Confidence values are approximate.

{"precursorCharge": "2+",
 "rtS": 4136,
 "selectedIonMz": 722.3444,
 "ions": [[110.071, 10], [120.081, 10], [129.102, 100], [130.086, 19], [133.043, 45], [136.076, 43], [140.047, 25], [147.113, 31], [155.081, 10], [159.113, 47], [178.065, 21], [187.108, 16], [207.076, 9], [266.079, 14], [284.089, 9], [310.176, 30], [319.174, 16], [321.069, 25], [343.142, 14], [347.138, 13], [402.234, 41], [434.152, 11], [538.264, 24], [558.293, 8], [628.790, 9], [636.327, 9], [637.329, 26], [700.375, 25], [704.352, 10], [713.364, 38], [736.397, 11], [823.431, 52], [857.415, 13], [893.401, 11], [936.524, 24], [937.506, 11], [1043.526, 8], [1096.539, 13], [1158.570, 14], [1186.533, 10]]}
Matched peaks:
120.081 F immonium
136.076 Y immonium
319.174 y3
857.415 y7
1186.533 y10
Possible identities:
1. KEDDVYIFDSGR (prob. 70%)

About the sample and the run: This sample is of Nematostella vectensis origin. Digest: trypsin. Acquisition: HCD on Q Exactive.